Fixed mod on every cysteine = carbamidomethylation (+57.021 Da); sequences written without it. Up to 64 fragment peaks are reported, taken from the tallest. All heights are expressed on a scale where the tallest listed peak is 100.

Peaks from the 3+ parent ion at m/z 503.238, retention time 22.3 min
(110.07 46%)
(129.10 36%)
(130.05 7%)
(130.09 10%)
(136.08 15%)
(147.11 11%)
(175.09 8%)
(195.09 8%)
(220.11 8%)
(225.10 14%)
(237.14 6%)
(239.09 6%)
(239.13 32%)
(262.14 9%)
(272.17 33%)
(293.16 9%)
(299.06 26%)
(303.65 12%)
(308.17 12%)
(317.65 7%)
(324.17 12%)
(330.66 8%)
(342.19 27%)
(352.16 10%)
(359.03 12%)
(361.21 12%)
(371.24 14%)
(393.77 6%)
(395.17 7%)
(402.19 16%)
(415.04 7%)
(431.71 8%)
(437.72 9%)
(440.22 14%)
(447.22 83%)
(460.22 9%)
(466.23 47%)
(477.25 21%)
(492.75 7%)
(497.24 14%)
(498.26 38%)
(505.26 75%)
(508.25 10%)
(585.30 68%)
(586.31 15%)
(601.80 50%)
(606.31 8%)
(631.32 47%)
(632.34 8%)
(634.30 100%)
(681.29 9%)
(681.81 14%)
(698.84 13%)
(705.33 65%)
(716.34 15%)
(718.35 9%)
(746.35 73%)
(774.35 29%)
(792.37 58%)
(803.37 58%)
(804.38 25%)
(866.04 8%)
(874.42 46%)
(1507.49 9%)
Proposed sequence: (+42.01)-GKNYEASMSHVDK
Conf.: strong
Chemical formula: C63H98N18O23S
Explained intensity: 39%
Bonds covered: 8 of 12
From protein: Inositol polyphosphate-5-phosphatase A (INPP5A, Q14642)
Position in protein: 58-70
Species: Homo sapiens
Observed mass: 1506.692 Da
Residues the ladder does not order: G1-E5
Annotation: 110.07 -> immonium H | 129.10 -> y_1-18 | 130.09 -> y_1-17 | 136.08 -> immonium Y | 147.11 -> y_1 | 262.14 -> y_2 | 293.16 -> y_5^2 | 317.65 -> b_5^2 | 324.17 -> b_3-18 | 352.16 -> int HVD | 361.21 -> y_3 | 402.19 -> y_7^2 | 437.72 -> y_8^2 | 498.26 -> y_4 | 585.30 -> y_5 | 681.29 -> b_12^2 | 705.33 -> b_6 | 716.34 -> y_6 | 774.35 -> b_7-18 | 792.37 -> b_7 | 803.37 -> y_7 | 874.42 -> y_8

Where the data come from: Biological source: Homo sapiens. The fragments were produced by HCD.